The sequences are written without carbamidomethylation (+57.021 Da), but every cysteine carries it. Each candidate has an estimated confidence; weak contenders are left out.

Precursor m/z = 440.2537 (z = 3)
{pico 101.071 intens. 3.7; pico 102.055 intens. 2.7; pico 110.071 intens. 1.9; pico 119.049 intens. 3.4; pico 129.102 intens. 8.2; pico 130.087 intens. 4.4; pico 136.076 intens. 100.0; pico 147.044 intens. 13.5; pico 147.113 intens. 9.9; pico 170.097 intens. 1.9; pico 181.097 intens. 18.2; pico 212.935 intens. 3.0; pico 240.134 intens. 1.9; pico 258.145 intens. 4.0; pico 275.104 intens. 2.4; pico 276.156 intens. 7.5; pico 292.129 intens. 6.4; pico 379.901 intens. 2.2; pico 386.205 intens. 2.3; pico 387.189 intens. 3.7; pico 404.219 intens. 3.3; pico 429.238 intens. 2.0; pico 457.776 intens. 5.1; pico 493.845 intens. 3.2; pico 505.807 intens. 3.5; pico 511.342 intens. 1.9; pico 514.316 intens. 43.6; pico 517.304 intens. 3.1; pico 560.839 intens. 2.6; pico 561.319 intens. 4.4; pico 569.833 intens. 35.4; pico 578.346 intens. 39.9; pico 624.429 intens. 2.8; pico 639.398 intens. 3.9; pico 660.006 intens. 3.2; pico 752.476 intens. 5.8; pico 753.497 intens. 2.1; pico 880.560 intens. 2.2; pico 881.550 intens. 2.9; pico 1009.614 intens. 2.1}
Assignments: 136.076: immonium Y, 514.316: y8^2, 578.346: y9^2, 569.833: y9-NH3^2, 147.113: y1, 129.102: y1-H2O, 276.156: y2, 292.129: b2, 457.776: y7^2, 561.319: b4, 130.087: y1-NH3, 258.145: y2-H2O, 387.189: y3-NH3, 101.071: immonium Q, 505.807: y8-NH3^2, 404.219: y3, 517.304: y4, 102.055: immonium E, 275.104: b2-NH3, 386.205: y3-H2O, 1009.614: y8-H2O
Peptide call: YQIRIQIQEK, secure, 99%
Molecular formula: C59H99N17O17; Precursor error: -0.9 ppm; Intensity explained: 79%; Backbone bonds with an ion: 8 of 9; From protein: Apolipoprotein B-100 (APOB, P04114); Residues: 2256-2265; Taxon: Homo sapiens; Observed mass: 1317.739 Da

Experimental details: Biological source: Homo sapiens. Protein cleavage by trypsin. Fragmentation | HCD.